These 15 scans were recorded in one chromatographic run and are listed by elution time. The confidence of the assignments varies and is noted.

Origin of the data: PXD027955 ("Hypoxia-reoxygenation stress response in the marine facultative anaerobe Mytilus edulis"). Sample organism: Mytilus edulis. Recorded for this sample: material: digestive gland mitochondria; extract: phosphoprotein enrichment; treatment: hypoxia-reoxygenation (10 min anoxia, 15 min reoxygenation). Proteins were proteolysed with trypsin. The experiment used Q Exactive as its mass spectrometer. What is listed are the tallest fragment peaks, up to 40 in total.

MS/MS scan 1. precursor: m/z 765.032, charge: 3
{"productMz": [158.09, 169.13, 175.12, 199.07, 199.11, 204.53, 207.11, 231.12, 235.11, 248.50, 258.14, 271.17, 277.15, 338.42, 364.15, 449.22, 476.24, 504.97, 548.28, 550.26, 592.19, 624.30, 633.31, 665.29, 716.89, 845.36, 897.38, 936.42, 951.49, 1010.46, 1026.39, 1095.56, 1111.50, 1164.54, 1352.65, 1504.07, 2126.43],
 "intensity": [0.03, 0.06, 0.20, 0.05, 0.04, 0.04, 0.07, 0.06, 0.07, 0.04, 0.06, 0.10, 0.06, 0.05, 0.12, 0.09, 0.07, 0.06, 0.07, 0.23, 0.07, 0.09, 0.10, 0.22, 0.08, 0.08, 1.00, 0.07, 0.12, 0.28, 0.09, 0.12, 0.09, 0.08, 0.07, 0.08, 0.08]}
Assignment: LKHEDTNLGSSTIMTDTC[Propionamide]QK
Chance of being right: 0.40
Labelled peaks: y2-17 (258.14) | y3 (449.22) | b8^2 (476.24) | b10^2 (548.28) | y4 (550.26) | b12-18^2 (633.31) | y5 (665.29) | y7 (897.38) | b8 (951.49) | y8 (1010.46) | b10 (1095.56) | y9 (1111.50)

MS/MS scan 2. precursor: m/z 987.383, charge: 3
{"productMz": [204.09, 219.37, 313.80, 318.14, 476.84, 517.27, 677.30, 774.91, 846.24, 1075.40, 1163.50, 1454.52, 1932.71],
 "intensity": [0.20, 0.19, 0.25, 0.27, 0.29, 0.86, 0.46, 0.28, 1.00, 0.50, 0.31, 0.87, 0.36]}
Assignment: HTDGDC[Carbamidomethyl]TC[Carbamidomethyl]KPGYIGDNC[Carbamidomethyl]ESDC[Carbamidomethyl]PSWK via the M+1 peak
Chance of being right: 0.60
Labelled peaks: internal PGY (318.14) | y4 (517.27) | y5 (677.30) | b9 (1075.40) | y12 (1454.52)

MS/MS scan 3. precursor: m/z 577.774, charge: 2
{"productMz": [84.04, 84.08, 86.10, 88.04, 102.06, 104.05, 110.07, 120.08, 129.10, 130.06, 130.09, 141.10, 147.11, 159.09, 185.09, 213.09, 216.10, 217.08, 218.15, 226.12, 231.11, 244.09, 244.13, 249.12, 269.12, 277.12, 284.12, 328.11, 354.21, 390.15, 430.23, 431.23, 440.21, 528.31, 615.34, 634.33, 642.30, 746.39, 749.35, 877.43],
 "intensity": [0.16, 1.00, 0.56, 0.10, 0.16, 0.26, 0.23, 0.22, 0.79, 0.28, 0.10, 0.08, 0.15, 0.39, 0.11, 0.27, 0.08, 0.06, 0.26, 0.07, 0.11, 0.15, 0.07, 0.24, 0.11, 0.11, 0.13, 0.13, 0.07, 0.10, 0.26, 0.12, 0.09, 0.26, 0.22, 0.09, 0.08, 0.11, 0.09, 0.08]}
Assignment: EFMMSPGNIK via the M+1 peak
Chance of being right: 0.99
Labelled peaks: immonium E-18 (84.04) | immonium K-17 (84.08) | immonium L/I (86.10) | a1 (102.06) | immonium M (104.05) | immonium F (120.08) | y1-18 (129.10) | y1-17 (130.09) | y1 (147.11) | a2 (249.12) | internal PGN (269.12) | b2 (277.12) | b3-18 (390.15) | y5 (528.31) | y6 (615.34) | y7 (746.39) | y8 (877.43)

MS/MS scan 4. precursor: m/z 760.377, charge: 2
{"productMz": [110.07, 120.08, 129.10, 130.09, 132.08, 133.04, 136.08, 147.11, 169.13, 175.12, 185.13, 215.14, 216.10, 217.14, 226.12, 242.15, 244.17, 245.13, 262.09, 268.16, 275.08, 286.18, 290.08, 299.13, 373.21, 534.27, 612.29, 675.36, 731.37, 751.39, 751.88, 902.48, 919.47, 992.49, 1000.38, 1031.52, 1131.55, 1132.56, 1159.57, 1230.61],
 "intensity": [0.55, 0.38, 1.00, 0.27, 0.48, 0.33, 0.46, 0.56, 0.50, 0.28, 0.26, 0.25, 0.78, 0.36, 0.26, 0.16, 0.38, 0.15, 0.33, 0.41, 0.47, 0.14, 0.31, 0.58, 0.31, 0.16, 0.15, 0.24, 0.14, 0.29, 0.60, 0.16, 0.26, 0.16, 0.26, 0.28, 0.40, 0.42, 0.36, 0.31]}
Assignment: TNTAPVFMHFPEK via the M+1 peak
Chance of being right: 0.65
Labelled peaks: immonium H (110.07) | immonium F (120.08) | y1-18 (129.10) | y1-17 (130.09) | y1 (147.11) | b2 (216.10) | internal APV (268.16) | b3-18 (299.13) | y3 (373.21) | b7 (731.37) | y9 (1131.55) | y9 M+1 (1132.56)

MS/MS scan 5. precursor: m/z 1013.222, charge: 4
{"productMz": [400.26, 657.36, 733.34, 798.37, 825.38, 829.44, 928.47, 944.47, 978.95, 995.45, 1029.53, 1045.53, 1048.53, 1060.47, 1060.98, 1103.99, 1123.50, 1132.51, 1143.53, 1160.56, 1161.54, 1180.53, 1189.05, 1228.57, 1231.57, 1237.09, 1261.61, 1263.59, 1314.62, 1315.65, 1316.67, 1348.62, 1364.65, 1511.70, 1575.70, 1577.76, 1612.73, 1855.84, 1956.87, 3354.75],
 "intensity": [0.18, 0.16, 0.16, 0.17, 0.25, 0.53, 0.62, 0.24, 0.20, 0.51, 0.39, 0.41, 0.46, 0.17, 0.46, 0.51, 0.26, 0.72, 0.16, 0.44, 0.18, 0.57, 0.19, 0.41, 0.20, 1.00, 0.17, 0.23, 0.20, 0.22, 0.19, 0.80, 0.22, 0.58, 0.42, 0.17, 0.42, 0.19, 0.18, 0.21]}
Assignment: KQDLSENIKSDTN[Deamidated]EPLGSYTNQTHSTDTDATQEKPR
Chance of being right: 0.50
Lower-ranked matches: KQDLSENIKSDTNEPLGSYTN[Deamidated]QTHSTDTDATQEKPR (prob. 0.25); KQDLSENIKSDTNEPLGSYTNQTHSTDTDATQEKPR via the M+1 peak (prob. 0.10); KQDLSENIKSDTNEPLGSYTNQ[Deamidated]THSTDTDATQEKPR (prob. 0.05)
Labelled peaks (best match): y3 (400.26) | y5 (657.36) | b7-17 (798.37) | y7 (829.44) | b8 (928.47) | y8 (944.47) | y9 (1045.53) | b19^2 (1060.98) | y10-17 (1143.53) | y10 (1160.56) | y11 (1261.61) | y12 (1348.62)

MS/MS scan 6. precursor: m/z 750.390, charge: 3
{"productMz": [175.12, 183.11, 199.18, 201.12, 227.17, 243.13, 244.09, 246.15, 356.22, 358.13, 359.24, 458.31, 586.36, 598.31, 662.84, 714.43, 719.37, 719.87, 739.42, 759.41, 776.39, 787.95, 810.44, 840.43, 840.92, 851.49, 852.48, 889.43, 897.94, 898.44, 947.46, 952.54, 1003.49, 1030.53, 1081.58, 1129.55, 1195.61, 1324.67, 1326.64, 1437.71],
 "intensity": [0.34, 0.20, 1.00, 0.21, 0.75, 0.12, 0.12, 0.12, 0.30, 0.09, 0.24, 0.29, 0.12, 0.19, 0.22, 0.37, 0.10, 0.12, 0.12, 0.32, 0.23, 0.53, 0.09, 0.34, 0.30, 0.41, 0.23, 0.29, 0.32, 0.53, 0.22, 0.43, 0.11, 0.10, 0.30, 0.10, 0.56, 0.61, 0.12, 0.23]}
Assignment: ILEVN[Deamidated]GANIENETHQQVIAR
Chance of being right: 0.90
Labelled peaks: y1 (175.12) | a2 (199.18) | b2 (227.17) | internal LE (243.13) | internal EN (244.09) | y2 (246.15) | b3 (356.22) | internal N[Deamidated]GAN (358.13) | y3 (359.24) | y4 (458.31) | y5 (586.36) | y10^2 (598.31) | y11^2 (662.84) | y6 (714.43) | y12^2 (719.37) | y12^2 M+1 (719.87) | y13^2 (776.39) | y15^2 (840.43) | y7 (851.49) | y16-17^2 (889.43) | y16^2 (897.94) | y16^2 M+1 (898.44) | y17^2 (947.46) | y8 (952.54) | y18-17^2 (1003.49) | y9 (1081.58) | y10 (1195.61) | y11 (1324.67)

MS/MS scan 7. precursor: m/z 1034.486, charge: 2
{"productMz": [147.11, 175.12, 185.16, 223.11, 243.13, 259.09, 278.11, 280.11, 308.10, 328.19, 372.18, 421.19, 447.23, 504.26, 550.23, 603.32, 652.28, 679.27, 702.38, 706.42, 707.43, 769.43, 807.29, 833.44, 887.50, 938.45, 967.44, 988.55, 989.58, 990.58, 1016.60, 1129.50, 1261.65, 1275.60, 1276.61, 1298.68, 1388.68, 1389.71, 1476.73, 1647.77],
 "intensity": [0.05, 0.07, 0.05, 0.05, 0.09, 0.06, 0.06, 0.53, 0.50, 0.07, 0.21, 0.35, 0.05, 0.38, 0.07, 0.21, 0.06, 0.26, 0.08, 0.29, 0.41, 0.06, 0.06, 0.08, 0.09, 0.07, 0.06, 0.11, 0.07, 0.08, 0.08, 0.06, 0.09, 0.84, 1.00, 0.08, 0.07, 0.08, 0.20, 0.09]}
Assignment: C[Carbamidomethyl]FIEEIPDETMVVGHYK via the M+1 peak
Chance of being right: 0.99
Labelled peaks: y1 (147.11) | internal IE (243.13) | internal EE (259.09) | a2 (280.11) | b2 (308.10) | internal IEE (372.18) | b3 (421.19) | y3 (447.23) | y4 (504.26) | b4 (550.23) | y5 (603.32) | b5 (679.27) | y6 (702.38) | y7 (833.44) | y11 (1275.60) | y11 M+1 (1276.61) | y12 (1388.68)

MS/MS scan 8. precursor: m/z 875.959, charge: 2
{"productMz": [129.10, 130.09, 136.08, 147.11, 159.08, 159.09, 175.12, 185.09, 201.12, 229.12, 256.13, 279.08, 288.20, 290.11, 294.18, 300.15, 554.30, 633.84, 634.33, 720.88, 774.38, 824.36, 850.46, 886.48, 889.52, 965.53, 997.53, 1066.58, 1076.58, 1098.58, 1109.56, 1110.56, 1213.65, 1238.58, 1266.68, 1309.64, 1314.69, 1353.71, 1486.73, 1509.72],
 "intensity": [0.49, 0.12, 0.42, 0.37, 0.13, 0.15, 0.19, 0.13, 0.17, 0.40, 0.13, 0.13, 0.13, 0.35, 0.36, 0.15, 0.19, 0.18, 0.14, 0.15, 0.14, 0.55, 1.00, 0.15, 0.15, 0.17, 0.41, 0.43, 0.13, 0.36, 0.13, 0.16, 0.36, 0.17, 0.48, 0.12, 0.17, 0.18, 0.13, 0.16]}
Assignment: IDAPSPATFPSIGSYVK via the M+1 peak
Chance of being right: 0.99
Labelled peaks: y1-18 (129.10) | y1-17 (130.09) | immonium Y (136.08) | y1 (147.11) | internal PS (185.09) | a2 (201.12) | b2 (229.12) | internal APS (256.13) | b3 (300.15) | y12^2 (633.84) | y8 (850.46) | y9 (997.53) | y10 (1098.58) | y12 (1266.68) | y13 (1353.71) | b15-18 (1486.73)

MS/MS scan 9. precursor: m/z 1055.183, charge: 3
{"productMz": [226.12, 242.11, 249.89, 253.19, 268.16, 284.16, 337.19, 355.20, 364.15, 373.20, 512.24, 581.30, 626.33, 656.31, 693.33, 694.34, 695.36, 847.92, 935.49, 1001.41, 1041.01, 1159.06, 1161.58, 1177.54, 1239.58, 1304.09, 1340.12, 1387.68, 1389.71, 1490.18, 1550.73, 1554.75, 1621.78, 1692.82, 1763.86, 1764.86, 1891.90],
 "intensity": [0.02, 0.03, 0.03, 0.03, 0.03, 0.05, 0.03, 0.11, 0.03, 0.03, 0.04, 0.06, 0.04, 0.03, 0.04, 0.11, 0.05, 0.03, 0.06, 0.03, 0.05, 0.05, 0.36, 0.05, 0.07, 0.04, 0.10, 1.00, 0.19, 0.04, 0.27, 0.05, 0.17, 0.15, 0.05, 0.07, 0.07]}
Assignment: IATSLAEYAYSTGAAAAYPEPENKEEFIR via the M+1 peak
Chance of being right: 0.90
Labelled peaks: b3-18 (268.16) | b4-18 (355.20) | internal AEY (364.15) | b4 (373.20) | y9^2 (581.30) | y11^2 (694.34) | y7 (935.49) | y9 (1161.58) | y11 (1387.68) | y12 (1550.73) | y13 (1621.78) | y14 (1692.82) | y15 (1763.86) | y15 M+1 (1764.86) | y17 (1891.90)

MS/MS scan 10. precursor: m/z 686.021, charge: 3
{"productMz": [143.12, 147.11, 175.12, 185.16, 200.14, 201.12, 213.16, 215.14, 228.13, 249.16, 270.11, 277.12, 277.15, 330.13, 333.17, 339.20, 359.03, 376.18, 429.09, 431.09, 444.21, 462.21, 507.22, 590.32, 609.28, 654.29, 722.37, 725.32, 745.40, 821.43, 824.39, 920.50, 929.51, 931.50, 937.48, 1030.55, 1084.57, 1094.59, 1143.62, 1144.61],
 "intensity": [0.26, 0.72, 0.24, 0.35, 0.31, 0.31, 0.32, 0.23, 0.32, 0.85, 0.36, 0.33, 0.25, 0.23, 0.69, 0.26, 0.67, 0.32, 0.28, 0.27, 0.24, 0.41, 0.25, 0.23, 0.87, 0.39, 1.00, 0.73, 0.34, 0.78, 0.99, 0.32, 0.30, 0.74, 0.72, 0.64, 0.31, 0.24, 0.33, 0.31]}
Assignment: IYYPLQGNDAVVLFEGEK via the M+1 peak
Chance of being right: 0.90
Labelled peaks: y1 (147.11) | a2 (249.16) | b2 (277.15) | y3 (333.17) | internal PLQ (339.20) | y4-18 (444.21) | y4 (462.21) | y5 (609.28) | y6 (722.37) | y7 (821.43) | y8 (920.50)

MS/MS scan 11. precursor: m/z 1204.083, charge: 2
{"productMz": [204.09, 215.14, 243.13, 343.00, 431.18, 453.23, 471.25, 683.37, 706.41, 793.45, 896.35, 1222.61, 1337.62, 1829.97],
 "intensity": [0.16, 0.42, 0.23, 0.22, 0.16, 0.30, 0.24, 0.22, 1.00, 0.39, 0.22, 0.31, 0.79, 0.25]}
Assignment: ELLDLEENLDGENESPTFTLK via the M+1 peak
Chance of being right: 0.90
Labelled peaks: a2 (215.14) | b2 (243.13) | b4-18 (453.23) | b4 (471.25) | y6 (706.41) | y7 (793.45) | y12 (1337.62)

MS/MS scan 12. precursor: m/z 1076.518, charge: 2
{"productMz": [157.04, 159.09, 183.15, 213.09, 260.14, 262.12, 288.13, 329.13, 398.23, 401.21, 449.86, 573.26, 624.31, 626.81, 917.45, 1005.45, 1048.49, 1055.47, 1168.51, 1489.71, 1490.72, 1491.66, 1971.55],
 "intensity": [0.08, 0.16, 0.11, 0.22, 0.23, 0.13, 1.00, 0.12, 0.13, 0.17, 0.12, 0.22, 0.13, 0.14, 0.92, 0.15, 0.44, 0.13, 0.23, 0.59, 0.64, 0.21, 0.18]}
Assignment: TWIFNPAC[Carbamidomethyl]IMPIDDASTAK via the M+1 peak
Chance of being right: 0.90
Labelled peaks: immonium W (159.09) | a2 (260.14) | internal FN (262.12) | b2 (288.13) | internal PAC[Carbamidomethyl] (329.13) | b3 (401.21) | y9 (917.45) | y10 (1048.49) | y14 (1489.71) | y14 M+1 (1490.72)

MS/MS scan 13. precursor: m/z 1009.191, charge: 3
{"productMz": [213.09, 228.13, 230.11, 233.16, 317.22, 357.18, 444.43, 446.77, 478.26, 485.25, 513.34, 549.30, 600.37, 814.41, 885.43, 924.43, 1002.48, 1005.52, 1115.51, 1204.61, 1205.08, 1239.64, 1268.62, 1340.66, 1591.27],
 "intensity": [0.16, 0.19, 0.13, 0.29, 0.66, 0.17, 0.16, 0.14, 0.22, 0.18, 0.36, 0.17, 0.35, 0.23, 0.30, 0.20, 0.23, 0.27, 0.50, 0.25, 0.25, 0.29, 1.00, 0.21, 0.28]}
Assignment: LDEC[Carbamidomethyl]WIALNPVLFLTYANQYSPVLGK via the M+1 peak
Chance of being right: 0.60
Labelled peaks: y3 (317.22) | y5 (513.34) | y6 (600.37) | y9 (1005.52) | b9 (1115.51) | y11 (1239.64)

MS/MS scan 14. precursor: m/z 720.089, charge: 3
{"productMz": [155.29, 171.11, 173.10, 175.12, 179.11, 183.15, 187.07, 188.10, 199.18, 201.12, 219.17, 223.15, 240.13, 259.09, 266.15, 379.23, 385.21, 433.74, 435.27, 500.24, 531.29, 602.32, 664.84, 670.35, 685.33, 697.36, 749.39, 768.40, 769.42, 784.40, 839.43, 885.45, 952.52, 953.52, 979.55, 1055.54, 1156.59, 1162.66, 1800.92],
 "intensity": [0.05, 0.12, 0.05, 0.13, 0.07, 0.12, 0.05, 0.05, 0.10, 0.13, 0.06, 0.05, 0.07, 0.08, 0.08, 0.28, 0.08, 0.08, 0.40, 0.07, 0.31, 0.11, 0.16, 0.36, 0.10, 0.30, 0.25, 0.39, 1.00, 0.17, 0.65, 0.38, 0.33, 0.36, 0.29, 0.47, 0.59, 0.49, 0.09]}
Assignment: LIPPAIYQVPLLAAFDFLR via the M+1 peak
Chance of being right: 0.90
Labelled peaks: y1 (175.12) | a2 (199.18) | internal PPA (266.15) | internal IPPA (379.23) | y3 (435.27) | internal PPAIYQ (670.35) | y5 (697.36) | y6 (768.40) | y7 (839.43) | y8 (952.52) | y8 M+1 (953.52) | y10 (1162.66)

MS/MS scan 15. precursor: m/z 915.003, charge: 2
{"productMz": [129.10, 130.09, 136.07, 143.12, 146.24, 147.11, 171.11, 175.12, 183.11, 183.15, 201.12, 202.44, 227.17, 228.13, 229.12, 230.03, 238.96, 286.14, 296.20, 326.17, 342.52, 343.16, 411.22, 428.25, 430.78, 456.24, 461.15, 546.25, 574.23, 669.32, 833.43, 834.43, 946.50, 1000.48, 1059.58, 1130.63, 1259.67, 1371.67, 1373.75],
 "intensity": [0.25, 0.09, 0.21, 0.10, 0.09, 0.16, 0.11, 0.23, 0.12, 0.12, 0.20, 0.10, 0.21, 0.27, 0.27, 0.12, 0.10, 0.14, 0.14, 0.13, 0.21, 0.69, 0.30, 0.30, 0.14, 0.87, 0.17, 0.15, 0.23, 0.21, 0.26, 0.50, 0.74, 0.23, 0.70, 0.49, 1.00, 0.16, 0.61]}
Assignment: GGLDLIEALLTDEDLIK via the M+1 peak
Chance of being right: 0.99
Labelled peaks: y1-18 (129.10) | y1-17 (130.09) | internal GL-28 (143.12) | y1 (147.11) | internal GL (171.11) | internal LD-28 (201.12) | internal LI (227.17) | b3 (228.13) | internal LD (229.12) | internal GLD (286.14) | b4 (343.16) | a5 (428.25) | b5 (456.24) | internal TDED (461.15) | y7 (833.43) | y7 M+1 (834.43) | y8 (946.50) | y9 (1059.58) | y10 (1130.63) | y11 (1259.67)